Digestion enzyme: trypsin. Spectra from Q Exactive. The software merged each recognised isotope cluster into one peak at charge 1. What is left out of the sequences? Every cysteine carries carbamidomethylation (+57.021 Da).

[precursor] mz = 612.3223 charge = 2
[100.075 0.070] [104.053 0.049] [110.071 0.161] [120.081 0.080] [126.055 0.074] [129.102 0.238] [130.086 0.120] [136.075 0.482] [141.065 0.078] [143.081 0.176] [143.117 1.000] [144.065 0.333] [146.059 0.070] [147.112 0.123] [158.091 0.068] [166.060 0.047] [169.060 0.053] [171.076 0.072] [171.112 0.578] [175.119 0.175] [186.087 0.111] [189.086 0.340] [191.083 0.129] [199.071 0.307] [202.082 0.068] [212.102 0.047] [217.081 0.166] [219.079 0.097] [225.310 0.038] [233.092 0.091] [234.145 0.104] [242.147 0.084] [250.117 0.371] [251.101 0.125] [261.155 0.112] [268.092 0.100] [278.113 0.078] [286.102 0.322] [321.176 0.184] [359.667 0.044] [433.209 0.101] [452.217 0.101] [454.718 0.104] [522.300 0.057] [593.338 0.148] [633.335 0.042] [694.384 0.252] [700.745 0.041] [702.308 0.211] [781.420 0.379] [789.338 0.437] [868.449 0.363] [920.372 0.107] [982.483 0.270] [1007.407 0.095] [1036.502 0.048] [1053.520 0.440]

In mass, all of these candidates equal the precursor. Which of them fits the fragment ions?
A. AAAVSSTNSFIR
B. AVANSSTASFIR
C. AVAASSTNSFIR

Option B, AVANSSTASFIR.

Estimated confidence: very high, 99%
Assigned peaks:
* 175.119 = y1
* 522.300 = y4
* 593.338 = y5
* 694.384 = y6
* 781.420 = y7
* 868.449 = y8
* 982.483 = y9
* 1053.520 = y10
* 171.112 = b2
* 242.147 = b3
* 158.091 = y1-NH3
* 1036.502 = y10-NH3
* 143.117 = a2
* 120.081 = F immonium